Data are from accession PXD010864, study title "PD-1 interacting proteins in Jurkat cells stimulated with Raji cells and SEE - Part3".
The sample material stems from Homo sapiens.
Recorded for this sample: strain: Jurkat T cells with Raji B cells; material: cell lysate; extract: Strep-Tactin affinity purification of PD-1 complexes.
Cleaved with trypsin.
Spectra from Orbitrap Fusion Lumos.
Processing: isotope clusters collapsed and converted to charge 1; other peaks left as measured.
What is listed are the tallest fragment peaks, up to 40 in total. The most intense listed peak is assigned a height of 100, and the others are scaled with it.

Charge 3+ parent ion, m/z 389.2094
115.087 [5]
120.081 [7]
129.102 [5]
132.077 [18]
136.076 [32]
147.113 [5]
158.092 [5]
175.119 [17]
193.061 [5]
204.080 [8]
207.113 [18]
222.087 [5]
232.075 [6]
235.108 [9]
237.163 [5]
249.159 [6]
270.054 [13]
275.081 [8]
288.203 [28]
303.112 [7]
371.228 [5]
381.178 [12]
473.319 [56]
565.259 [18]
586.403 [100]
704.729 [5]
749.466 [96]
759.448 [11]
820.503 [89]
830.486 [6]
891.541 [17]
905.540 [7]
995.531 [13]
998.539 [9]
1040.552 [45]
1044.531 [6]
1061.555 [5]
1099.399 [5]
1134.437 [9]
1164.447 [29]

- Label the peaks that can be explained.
  y1 175.119; y2 288.203; y3 473.319; y3^2+ 237.163; y4 586.403; y5 749.466; y6 820.503; y7 891.541; b2 275.081; y1-NH3 158.092; internal C[+57.0215]A-CO 204.080; internal AY-CO 207.113; internal C[+57.0215]A 232.075; internal AY 235.108; internal C[+57.0215]AA 303.112; immonium Y 136.076

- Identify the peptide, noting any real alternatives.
  NC[+57.0215]AAYLK[+57.0215]LR (90%)

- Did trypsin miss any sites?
  Zero.

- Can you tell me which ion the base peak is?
  The peak at m/z 586.403 belongs to y4, i.e. the last 4 residues (LKLR), charge 1+.